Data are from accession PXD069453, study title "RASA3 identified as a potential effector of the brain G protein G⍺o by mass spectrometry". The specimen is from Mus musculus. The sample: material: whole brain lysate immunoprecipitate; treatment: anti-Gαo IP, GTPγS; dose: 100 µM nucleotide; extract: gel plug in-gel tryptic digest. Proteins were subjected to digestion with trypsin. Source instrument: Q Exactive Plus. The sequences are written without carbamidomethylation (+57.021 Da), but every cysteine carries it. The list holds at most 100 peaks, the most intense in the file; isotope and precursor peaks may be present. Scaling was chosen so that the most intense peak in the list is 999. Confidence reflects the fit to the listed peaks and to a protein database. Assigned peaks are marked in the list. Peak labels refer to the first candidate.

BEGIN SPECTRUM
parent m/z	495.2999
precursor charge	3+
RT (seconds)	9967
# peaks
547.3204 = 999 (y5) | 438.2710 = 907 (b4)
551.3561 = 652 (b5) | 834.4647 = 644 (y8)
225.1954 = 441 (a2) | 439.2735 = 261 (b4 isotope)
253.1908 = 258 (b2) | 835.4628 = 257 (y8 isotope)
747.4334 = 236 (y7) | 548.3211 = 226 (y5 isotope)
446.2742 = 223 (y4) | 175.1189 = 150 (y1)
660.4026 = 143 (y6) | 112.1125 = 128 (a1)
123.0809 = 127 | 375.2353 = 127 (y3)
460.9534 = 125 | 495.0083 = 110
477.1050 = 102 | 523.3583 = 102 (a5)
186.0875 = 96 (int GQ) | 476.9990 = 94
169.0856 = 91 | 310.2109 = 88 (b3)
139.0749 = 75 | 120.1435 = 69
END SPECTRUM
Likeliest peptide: (+26)-LIGQIVSSITASLR
How sure: fairly confident, 90%
Calculated monoisotopic mass: 1482.8770 Da; Precursor mass error: +0.6 ppm; Explained intensity: 88%; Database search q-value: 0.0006; Precursor neutral mass: 1482.878 Da